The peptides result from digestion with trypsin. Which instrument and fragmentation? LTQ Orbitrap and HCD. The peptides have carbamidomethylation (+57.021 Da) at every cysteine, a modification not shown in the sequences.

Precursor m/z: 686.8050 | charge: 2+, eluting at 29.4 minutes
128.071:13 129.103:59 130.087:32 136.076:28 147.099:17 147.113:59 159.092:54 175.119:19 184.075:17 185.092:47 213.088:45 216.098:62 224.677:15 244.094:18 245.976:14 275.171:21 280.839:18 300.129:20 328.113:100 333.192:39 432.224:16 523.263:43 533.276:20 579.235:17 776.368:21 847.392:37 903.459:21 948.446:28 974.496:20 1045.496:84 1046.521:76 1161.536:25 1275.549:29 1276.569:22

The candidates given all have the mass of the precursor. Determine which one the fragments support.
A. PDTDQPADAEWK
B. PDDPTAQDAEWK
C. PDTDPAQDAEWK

Choice B, PDDPTAQDAEWK. b and y ions that find a matching peak: 5 for A, 10 for B and 7 for C.

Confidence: 0.99
Fragment ions:
y1-18	129.103
y1-17	130.087
y1	147.113
immonium W	159.092
a2	185.092
b2	213.088
int(QD-28)	216.098
int(QD)	244.094
b3	328.113
y2	333.192
y4	533.276
b6-18	579.235
y6	776.368
y7	847.392
y8	948.446
y9	1045.496
y11	1275.549